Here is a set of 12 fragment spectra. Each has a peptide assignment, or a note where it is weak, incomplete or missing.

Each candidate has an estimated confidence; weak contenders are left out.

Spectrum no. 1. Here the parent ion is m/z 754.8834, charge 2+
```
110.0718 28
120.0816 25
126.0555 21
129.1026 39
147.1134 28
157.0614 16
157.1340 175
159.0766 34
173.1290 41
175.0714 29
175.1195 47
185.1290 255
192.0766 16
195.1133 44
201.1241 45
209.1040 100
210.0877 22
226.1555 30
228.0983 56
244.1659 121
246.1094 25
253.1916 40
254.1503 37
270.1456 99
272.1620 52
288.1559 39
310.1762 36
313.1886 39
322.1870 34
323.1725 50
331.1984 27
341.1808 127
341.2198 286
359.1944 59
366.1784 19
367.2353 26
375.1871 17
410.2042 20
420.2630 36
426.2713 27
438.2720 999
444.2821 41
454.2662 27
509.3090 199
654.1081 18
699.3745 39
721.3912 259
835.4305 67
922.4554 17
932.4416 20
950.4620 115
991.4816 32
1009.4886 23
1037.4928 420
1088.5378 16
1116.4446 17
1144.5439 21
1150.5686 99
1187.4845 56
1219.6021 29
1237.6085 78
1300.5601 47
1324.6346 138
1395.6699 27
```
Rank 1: IASSLSS(+27.99)NPDAPPPK
Posterior probability: 0.85
Not ruled out: none
Error: +0.3 ppm | Intensity explained: 83% | Source protein: BCAS2 protein (SMACR_03234, A0A8S8ZWN6) | Location: 67-81 | Organism: Sordaria macrospora
Fragment matches:
y1-H2O+: 129.1026
y1+: 147.1134
int. SS-H2O: 157.0614
a2+: 157.1340
int. AS: 159.0766
int. SL-CO: 173.1290
int. SS: 175.0714
b2+: 185.1290
int. PP: 195.1133
int. SL: 201.1241
y2-H2O+: 226.1555
int. ASS-H2O: 228.0983
y2+: 244.1659
int. ASS: 246.1094
b3-H2O+: 254.1503
int. SSL-H2O: 270.1456
b3+: 272.1620
int. SSL: 288.1559
a4+: 331.1984
b4-H2O+: 341.1808
y3+: 341.2198
b4+: 359.1944
int. SSLS: 375.1871
y4-H2O+: 420.2630
y4+: 438.2720
b5-H2O+: 454.2662
y5+: 509.3090
y7+: 721.3912
y8+: 835.4305
y9-H2O+: 932.4416
y9+: 950.4620
y10+: 1037.4928
y11+: 1150.5686
y12-H2O+: 1219.6021
y12+: 1237.6085
y13+: 1324.6346
y14+: 1395.6699

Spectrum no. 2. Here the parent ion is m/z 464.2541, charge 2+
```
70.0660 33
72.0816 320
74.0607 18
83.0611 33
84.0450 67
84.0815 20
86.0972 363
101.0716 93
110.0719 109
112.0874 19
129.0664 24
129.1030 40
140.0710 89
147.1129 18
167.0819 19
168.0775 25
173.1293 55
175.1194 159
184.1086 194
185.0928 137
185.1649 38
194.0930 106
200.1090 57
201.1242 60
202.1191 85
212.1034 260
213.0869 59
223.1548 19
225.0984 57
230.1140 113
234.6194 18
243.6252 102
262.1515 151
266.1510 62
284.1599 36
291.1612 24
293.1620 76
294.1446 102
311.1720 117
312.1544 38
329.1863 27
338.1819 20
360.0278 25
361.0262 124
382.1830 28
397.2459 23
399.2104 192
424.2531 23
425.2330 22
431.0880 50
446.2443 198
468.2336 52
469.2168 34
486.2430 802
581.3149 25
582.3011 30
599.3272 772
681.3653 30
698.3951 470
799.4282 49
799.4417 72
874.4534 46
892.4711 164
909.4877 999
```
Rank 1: QTVLSHSR
Posterior probability: 0.99
Not ruled out: none
Error: +0.3 ppm | Intensity explained: 63% | Source protein: Biotin carboxylase (SMACR_09567, A0A8S8ZG96) | Location: 961-968 | Organism: Sordaria macrospora
Fragment matches:
imm(V): 72.0816
imm(T): 74.0607
imm(Q-NH3): 84.0450
imm(L/I): 86.0972
a1+: 101.0716
imm(H): 110.0719
imm(R-NH3): 112.0874
int. TV-CO: 173.1293
y1+: 175.1194
int. TV: 201.1242
a2+: 202.1191
b2-H2O+: 212.1034
b2-NH3+: 213.0869
int. SH: 225.0984
b2+: 230.1140
y4-H2O++: 234.6194
y4++: 243.6252
y2+: 262.1515
y5-H2O++: 291.1612
b3-H2O+: 311.1720
b3-NH3+: 312.1544
b3+: 329.1863
int. LSH: 338.1819
y3-NH3+: 382.1830
y3+: 399.2104
b4-H2O+: 424.2531
y4-H2O+: 468.2336
y4-NH3+: 469.2168
y4+: 486.2430
y5-H2O+: 581.3149
y5-NH3+: 582.3011
y5+: 599.3272
y6-NH3+: 681.3653
y6+: 698.3951
y7+: 799.4417

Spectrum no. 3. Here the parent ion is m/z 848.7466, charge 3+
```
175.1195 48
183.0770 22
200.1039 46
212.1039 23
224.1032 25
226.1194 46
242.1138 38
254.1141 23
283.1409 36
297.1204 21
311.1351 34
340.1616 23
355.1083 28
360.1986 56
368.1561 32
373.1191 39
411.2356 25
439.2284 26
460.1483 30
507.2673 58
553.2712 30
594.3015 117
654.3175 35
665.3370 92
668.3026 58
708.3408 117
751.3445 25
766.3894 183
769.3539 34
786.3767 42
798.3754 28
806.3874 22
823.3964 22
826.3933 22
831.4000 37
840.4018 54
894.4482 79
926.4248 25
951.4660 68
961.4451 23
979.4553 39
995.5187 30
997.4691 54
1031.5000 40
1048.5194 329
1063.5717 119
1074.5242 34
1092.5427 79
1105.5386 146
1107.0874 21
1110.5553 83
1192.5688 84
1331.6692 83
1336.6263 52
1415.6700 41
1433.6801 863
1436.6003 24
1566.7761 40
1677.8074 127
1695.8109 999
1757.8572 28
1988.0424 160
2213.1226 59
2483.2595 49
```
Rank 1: AQAGGSSLGGPGGLPGSSGPGQTASFGQR selected as M+1
Posterior probability: 0.99
Not ruled out: none
Intensity explained: 58% | Source protein: SLY1 protein (SMACR_07829, A0A8S8ZNL5) | Location: 615-643 | Organism: Sordaria macrospora
Fragment matches:
y1+: 175.1195
b2-NH3+: 183.0770
b2+: 200.1039
int. GGP: 212.1039
int. PGS-H2O: 224.1032
int. PGS: 242.1138
b3-NH3+: 254.1141
int. PGQ: 283.1409
b4-NH3+: 311.1351
int. GPGQ: 340.1616
y3+: 360.1986
b5-NH3+: 368.1561
y4+: 507.2673
y11++: 553.2712
y5+: 594.3015
b8-H2O+: 654.3175
y6+: 665.3370
y15-H2O++: 708.3408
y7+: 766.3894
b10-NH3+: 769.3539
b10+: 786.3767
y8+: 894.4482
y9+: 951.4660
b13-H2O+: 979.4553
b13+: 997.4691
y10-NH3+: 1031.5000
y10+: 1048.5194
b14-H2O+: 1092.5427
y11+: 1105.5386
b14+: 1110.5553
y12+: 1192.5688
y14+: 1336.6263
y15-H2O+: 1415.6700
y15+: 1433.6801
y19+: 1757.8572

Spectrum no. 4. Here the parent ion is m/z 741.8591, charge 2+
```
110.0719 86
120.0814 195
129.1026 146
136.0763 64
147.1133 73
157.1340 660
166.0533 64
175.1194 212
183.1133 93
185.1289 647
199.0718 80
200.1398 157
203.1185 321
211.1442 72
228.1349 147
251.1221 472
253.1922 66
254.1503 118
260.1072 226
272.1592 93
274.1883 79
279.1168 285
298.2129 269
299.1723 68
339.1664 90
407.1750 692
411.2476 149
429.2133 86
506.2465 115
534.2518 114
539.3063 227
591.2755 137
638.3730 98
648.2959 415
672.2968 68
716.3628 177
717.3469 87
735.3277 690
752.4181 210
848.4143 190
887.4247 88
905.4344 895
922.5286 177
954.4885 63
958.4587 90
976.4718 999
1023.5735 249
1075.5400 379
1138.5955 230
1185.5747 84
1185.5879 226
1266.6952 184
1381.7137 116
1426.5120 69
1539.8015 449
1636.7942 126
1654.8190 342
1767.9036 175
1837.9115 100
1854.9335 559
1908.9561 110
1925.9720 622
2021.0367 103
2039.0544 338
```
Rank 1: FMQVAGLSGGGGDGTK selected as M+1
Posterior probability: 0.99
Not ruled out: none
Intensity explained: 45% | Source protein: D-3-phosphoglycerate dehydrogenase (SMACR_03452, A0A8S8ZXM4) | Location: 575-590 | Organism: Sordaria macrospora
Fragment matches:
imm(F): 120.0814
y1-H2O+: 129.1026
y1+: 147.1133
int. QV-CO: 200.1398
int. QV: 228.1349
a2+: 251.1221
int. MQ: 260.1072
b2+: 279.1168
int. QVA: 299.1723
b3+: 407.1750
b4+: 506.2465
y6+: 534.2518
y7+: 591.2755
y8+: 648.2959
y9+: 735.3277
y10+: 848.4143
y11-H2O+: 887.4247
y11+: 905.4344
y12-H2O+: 958.4587
y12+: 976.4718
y13+: 1075.5400
y14-H2O+: 1185.5879

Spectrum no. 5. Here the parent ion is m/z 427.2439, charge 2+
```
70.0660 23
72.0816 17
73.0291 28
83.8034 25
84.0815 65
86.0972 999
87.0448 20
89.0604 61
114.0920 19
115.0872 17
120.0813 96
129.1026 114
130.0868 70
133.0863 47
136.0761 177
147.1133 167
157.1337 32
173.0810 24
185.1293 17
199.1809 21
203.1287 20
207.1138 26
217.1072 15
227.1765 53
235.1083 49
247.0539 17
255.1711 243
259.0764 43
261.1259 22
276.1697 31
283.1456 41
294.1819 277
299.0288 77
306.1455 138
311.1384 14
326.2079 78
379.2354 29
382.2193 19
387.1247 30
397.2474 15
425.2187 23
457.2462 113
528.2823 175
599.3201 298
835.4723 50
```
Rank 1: (+27.99)-LLAAYFK
Posterior probability: 0.85
Not ruled out: none
Error: -1.5 ppm | Intensity explained: 85%
Fragment matches:
imm(K-NH3): 84.0815
imm(L/I): 86.0972
a1+: 114.0920
imm(F): 120.0813
y1-H2O+: 129.1026
y1-NH3+: 130.0868
imm(Y): 136.0761
y1+: 147.1133
int. LA-CO: 157.1337
int. LA: 185.1293
int. AY-CO: 207.1138
a2+: 227.1765
int. AY: 235.1083
b2+: 255.1711
y2-H2O+: 276.1697
int. YF-CO: 283.1456
y2+: 294.1819
int. AAY: 306.1455
int. YF: 311.1384
b3+: 326.2079
b4-H2O+: 379.2354
b4+: 397.2474
y3+: 457.2462
y4+: 528.2823
y5+: 599.3201

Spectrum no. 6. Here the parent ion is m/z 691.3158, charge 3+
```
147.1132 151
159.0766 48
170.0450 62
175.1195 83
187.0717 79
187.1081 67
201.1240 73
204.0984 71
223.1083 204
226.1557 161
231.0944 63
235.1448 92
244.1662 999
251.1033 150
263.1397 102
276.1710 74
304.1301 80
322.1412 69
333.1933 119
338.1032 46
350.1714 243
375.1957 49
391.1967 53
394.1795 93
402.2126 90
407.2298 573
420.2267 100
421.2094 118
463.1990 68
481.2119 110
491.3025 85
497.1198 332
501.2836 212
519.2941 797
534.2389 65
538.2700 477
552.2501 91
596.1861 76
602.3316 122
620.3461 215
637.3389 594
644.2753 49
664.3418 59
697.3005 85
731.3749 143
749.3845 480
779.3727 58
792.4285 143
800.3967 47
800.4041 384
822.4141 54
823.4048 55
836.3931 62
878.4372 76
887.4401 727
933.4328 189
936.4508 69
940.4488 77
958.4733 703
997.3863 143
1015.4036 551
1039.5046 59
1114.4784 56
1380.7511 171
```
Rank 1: KFGSVTEC(+47.98)DVASYVMYPK
Posterior probability: 0.90
Not ruled out: none
Error: -1.1 ppm | Intensity explained: 82% | Source protein: Pyruvate carboxylase (SMACR_05967, A0A8S8ZUM7) | Location: 967-984 | Organism: Sordaria macrospora
Fragment matches:
y1+: 147.1132
int. AS: 159.0766
int. SV: 187.1081
int. VT: 201.1240
int. SY-CO: 223.1083
y2-H2O+: 226.1557
int. YV-CO: 235.1448
y2+: 244.1662
int. SY: 251.1033
int. YV: 263.1397
b2+: 276.1710
int. ASY-H2O: 304.1301
int. ASY: 322.1412
b3+: 333.1933
int. SYV: 350.1714
b7++: 375.1957
int. FGSV: 391.1967
int. YVM: 394.1795
b4-H2O+: 402.2126
y3+: 407.2298
b4+: 420.2267
int. VASY: 421.2094
int. SYVM: 481.2119
a5+: 491.3025
int. TEC(+47.98)D: 497.1198
b5-H2O+: 501.2836
b5+: 519.2941
y4+: 538.2700
b6-H2O+: 602.3316
b6+: 620.3461
y5+: 637.3389
b7-H2O+: 731.3749
b7+: 749.3845
y6+: 800.4041
y7+: 887.4401
y8+: 958.4733
b9+: 1015.4036
b10+: 1114.4784

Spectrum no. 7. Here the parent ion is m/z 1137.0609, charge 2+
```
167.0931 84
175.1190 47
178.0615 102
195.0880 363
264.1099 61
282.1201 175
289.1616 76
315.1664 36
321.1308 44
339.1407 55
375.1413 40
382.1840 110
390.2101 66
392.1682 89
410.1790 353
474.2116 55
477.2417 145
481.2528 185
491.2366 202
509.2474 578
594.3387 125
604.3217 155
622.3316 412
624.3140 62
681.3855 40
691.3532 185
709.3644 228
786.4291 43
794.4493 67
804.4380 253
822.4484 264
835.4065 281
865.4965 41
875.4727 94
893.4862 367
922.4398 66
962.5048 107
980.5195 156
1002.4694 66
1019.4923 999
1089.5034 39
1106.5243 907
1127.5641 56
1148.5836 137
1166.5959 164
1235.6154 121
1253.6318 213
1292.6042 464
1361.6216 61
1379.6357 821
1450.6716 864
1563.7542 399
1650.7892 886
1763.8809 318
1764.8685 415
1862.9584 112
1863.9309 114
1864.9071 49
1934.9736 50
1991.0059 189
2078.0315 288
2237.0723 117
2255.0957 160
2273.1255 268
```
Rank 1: GHSGAVLSLASWSPSPNFSTGGR selected as M+1
Posterior probability: 0.99
Not ruled out: none
Intensity explained: 90% | Source protein: PRO11 (pro11, A0A8S8ZGG8) | Location: 486-508 | Organism: Sordaria macrospora
Fragment matches:
a2+: 167.0931
y1+: 175.1190
b2+: 195.0880
b3-H2O+: 264.1099
b3+: 282.1201
y3+: 289.1616
int. SGAV: 315.1664
b4-H2O+: 321.1308
b4+: 339.1407
a5+: 382.1840
y4+: 390.2101
b5-H2O+: 392.1682
b5+: 410.1790
y5+: 477.2417
a6+: 481.2528
b6-H2O+: 491.2366
b6+: 509.2474
a7+: 594.3387
b7-H2O+: 604.3217
b7+: 622.3316
y6+: 624.3140
b8-H2O+: 691.3532
b8+: 709.3644
a9+: 794.4493
b9-H2O+: 804.4380
b9+: 822.4484
y8+: 835.4065
a10+: 865.4965
b10-H2O+: 875.4727
b10+: 893.4862
y9+: 922.4398
b11-H2O+: 962.5048
b11+: 980.5195
y10-NH3+: 1002.4694
y10+: 1019.4923
y11-NH3+: 1089.5034
y11+: 1106.5243
precursor-H2O++: 1127.5641
b12-H2O+: 1148.5836
b12+: 1166.5959
b13-H2O+: 1235.6154
b13+: 1253.6318
y12+: 1292.6042
y13-H2O+: 1361.6216
y13+: 1379.6357
y14+: 1450.6716
y15+: 1563.7542
y16+: 1650.7892
y17+: 1763.8809
y18+: 1862.9584
b19-H2O+: 1864.9071
y20+: 1991.0059
y21+: 2078.0315

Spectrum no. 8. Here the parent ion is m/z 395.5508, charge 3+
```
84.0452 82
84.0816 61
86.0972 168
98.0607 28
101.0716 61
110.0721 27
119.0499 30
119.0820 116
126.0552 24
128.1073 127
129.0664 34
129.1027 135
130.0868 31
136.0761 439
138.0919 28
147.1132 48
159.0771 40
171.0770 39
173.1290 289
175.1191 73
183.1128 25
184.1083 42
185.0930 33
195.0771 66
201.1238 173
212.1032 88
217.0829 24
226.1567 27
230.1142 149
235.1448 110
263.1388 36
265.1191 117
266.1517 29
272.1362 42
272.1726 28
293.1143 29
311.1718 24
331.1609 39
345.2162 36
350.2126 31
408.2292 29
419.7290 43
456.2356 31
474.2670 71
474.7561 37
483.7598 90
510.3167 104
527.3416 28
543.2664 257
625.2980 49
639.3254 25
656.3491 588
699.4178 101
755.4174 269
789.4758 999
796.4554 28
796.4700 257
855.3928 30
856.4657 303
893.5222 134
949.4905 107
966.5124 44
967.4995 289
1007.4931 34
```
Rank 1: VTQTVLSH(+57.02)SR
Posterior probability: 0.75
Not ruled out: none
Fragment matches:
imm(Q-NH3): 84.0452
imm(L/I): 86.0972
imm(Q): 101.0716
imm(H): 110.0721
a2+: 173.1290
y1+: 175.1191
b2-H2O+: 183.1128
b2+: 201.1238
y4++: 272.1362
b3-H2O+: 311.1718
int. TQT: 331.1609
y7-H2O++: 419.7290
y3+: 456.2356
y8-H2O++: 483.7598
y4+: 543.2664
y5-NH3+: 639.3254
y5+: 656.3491
y6+: 755.4174
y7+: 856.4657
y8-H2O+: 966.5124
y8-NH3+: 967.4995

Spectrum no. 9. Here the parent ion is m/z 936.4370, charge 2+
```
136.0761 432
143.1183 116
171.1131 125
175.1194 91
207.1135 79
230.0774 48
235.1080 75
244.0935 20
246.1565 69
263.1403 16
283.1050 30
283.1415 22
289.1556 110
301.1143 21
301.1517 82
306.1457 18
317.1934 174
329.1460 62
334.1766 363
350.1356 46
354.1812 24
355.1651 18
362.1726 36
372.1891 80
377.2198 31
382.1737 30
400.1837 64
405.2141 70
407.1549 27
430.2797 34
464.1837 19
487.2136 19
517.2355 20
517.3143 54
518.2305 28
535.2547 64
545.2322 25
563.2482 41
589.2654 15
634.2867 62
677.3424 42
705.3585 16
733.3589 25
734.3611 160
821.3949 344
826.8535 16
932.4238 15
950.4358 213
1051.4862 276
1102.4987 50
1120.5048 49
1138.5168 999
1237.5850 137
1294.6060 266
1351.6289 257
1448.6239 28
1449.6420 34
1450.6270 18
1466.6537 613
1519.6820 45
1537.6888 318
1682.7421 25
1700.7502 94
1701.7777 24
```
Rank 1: AVYAN(+0.98)GGVSTESGC(+57.02)SIAAR selected as M+1
Posterior probability: 0.90
Not ruled out: none
Intensity explained: 89% | Source protein: Translation initiation factor eIF2B subunit beta (SMACR_05527, A0A8S8ZTR9) | Location: 295-313 | Organism: Sordaria macrospora
Fragment matches:
imm(Y): 136.0761
a2+: 143.1183
b2+: 171.1131
y1+: 175.1194
int. YA-CO: 207.1135
int. N(+0.98)GG: 230.0774
int. YA: 235.1080
int. AN(+0.98)G: 244.0935
y2+: 246.1565
int. VY: 263.1403
int. AN(+0.98)GG: 301.1143
int. GGVS: 301.1517
y3+: 317.1934
int. N(+0.98)GGV: 329.1460
b3+: 334.1766
int. YAN(+0.98): 350.1356
a4+: 377.2198
b4+: 405.2141
int. YAN(+0.98)G: 407.1549
y4+: 430.2797
y10-H2O++: 517.2355
y5+: 517.3143
b7+: 634.2867
y6+: 677.3424
a8+: 705.3585
b8+: 733.3589
y7+: 734.3611
y8+: 821.3949
y9-H2O+: 932.4238
y9+: 950.4358
y10+: 1051.4862
y11-H2O+: 1120.5048
y11+: 1138.5168
y12+: 1237.5850
y13+: 1294.6060
y14+: 1351.6289
y15-NH3+: 1449.6420
y15+: 1466.6537
y16-H2O+: 1519.6820
y16+: 1537.6888
y17-H2O+: 1682.7421
y17+: 1700.7502

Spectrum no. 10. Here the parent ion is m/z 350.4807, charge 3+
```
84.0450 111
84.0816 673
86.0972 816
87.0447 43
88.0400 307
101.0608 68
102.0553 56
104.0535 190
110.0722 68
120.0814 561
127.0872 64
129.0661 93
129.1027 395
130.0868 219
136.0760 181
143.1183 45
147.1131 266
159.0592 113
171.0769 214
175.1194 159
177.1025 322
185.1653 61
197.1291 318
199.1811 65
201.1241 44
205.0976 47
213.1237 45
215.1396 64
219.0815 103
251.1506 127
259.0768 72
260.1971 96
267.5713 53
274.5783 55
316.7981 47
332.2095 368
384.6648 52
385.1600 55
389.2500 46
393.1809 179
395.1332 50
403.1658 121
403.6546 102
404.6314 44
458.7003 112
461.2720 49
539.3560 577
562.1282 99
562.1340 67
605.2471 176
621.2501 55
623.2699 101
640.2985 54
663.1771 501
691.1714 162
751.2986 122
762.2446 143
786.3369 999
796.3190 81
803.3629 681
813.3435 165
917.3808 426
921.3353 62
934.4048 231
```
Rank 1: DMYNEVLK plus a calcium ion in place of two protons (+37.947 Da), site not determined
Posterior probability: 0.90
Not ruled out: none
Source protein: Biotin carboxylase (SMACR_09567, A0A8S8ZG96) | Location: 1985-1992 | Organism: Sordaria macrospora
Fragment matches:
imm(K-NH3): 84.0816
imm(L/I): 86.0972
a1+: 88.0400
imm(M): 104.0535
y1-H2O+: 129.1027
y1-NH3+: 130.0868
imm(Y): 136.0760
y1+: 147.1131
a2+: 219.0815
y2+: 260.1971
y6-H2O++: 393.1809
y7-H2O++: 458.7003
y5-NH3+: 623.2699
y5+: 640.2985
a5+: 663.1771
b5+: 691.1714
y6-NH3+: 786.3369
y6+: 803.3629
y7-NH3+: 917.3808
y7+: 934.4048

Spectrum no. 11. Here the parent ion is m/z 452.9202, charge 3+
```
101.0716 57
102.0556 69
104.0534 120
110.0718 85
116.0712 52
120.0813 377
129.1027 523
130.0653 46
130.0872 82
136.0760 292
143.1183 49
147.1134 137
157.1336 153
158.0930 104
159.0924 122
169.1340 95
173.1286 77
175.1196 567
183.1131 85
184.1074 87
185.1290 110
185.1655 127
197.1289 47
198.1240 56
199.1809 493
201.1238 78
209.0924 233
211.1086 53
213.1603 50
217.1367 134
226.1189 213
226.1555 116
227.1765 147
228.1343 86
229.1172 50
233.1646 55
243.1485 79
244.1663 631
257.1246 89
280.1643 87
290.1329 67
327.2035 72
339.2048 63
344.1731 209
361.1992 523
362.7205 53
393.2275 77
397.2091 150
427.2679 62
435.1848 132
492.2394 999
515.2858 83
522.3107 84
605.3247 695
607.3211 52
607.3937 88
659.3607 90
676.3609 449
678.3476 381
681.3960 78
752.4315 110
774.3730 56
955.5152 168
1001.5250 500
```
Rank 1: LNKPS(+27.99)IALMWR
Posterior probability: 0.80
Not ruled out: none
Fragment matches:
imm(M): 104.0534
int. IA-CO: 157.1336
y1-NH3+: 158.0930
imm(W): 159.0924
y1+: 175.1196
int. IA: 185.1290
int. S(+27.99)I-CO: 201.1238
b2-NH3+: 211.1086
int. KP: 226.1555
b2+: 228.1343
int. S(+27.99)I: 229.1172
b3-NH3+: 339.2048
y2-NH3+: 344.1731
y2+: 361.1992
int. PS(+27.99)IA: 397.2091
y3+: 492.2394
y4+: 605.3247
y5+: 676.3609
b6+: 681.3960
b7+: 752.4315
y8+: 1001.5250

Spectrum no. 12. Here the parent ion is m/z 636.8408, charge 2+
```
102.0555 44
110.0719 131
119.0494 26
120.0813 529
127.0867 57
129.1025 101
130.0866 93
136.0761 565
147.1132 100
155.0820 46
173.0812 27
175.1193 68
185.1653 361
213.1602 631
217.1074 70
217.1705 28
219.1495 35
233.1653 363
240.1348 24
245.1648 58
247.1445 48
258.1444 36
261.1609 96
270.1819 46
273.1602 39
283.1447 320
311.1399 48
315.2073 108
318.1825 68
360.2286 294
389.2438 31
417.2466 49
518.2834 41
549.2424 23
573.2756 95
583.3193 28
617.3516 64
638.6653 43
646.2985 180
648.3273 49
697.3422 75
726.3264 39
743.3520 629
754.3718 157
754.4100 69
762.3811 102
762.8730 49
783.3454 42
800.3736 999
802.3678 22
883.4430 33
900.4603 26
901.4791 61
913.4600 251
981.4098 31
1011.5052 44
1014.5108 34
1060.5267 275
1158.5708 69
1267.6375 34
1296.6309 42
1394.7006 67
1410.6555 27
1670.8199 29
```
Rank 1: IVFIGPPGS(+27.99)AMR
Posterior probability: 0.80
Not ruled out: none
Fragment matches:
imm(F): 120.0813
int. GP-CO: 127.0867
int. GP: 155.0820
y1+: 175.1193
a2+: 185.1653
b2+: 213.1602
int. VF-CO: 219.1495
int. FI-CO: 233.1653
int. VF: 247.1445
int. FI: 261.1609
int. FIG: 318.1825
b3+: 360.2286
y5+: 549.2424
y6+: 646.2985
y7-NH3+: 726.3264
y7+: 743.3520
y8-NH3+: 783.3454
y8+: 800.3736
y9+: 913.4600
y10+: 1060.5267

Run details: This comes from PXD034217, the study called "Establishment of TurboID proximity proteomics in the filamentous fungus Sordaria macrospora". Material from Sordaria macrospora was analysed. Protease: trypsin. The mass spectrometer was Q Exactive HF. Fragments with a clear isotope pattern were recalculated as singly charged ions.